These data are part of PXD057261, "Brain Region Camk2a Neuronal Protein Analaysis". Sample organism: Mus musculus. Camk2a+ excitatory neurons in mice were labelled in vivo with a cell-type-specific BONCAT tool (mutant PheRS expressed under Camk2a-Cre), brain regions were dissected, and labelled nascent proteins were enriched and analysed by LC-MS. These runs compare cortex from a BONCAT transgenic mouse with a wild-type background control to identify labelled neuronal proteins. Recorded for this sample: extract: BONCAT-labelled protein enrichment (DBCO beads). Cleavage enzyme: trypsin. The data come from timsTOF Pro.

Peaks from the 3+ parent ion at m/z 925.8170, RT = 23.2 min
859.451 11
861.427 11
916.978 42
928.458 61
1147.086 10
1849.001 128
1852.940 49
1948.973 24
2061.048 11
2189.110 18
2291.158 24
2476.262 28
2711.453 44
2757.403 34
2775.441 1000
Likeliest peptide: LSVSVTQLDPKEEELSLQDITM(+15.99)RK
Estimated probability: 0.60
Other contenders: none of these (confidence 0.40)
Neutral mass: 2774.429 Da
Peak labels:
2775.441	precursor
916.978	y15++
2476.262	y21
2189.110	y18
859.451	y14-H2O++
2061.048	y17